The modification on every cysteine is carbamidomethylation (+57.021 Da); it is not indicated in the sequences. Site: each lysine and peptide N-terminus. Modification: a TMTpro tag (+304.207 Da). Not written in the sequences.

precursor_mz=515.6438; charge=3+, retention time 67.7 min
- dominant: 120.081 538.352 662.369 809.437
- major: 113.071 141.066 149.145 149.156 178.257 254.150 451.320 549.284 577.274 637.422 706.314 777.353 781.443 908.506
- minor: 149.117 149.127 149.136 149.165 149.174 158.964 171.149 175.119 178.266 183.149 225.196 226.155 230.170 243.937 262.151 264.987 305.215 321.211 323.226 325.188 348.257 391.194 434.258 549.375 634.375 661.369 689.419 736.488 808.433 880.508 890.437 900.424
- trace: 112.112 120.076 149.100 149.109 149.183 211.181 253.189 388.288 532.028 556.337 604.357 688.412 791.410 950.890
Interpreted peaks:
451.320 → y1 +K
538.352 → y2 +S
637.422 → y3 +V
736.488 → y4 +V
556.337 → y7^2+ +DLF
434.258 → b1 +E
549.284 → b2 +D
662.369 → b3 +L
809.437 → b4 +F
908.506 → b5 +V
634.375 → a3
781.443 → a4
880.508 → a5
120.081 → imm F
305.215 → tag ion
Peptide call: EDLFVVSK, 99%
Mods: only the fixed ones; Elemental formula: C59[13C]14H119N11[15N]4O20; Theoretical neutral mass: 1543.9107 Da; Precursor mass error: -0.7 ppm; Share of listed intensity explained: 56%; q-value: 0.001; Protein: 1,5-anhydro-D-fructose reductase (Akr1e2, Q9DCT1); Taxon: Mus musculus; Neutral mass: 1543.910 Da

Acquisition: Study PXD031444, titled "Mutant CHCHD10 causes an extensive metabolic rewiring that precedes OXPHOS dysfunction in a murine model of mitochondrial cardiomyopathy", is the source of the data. The specimen is from Mus musculus. The sample: material: heart. The enzyme used for digestion was trypsin. Tandem mass spectra were obtained on Orbitrap Fusion Lumos by means of HCD fragmentation.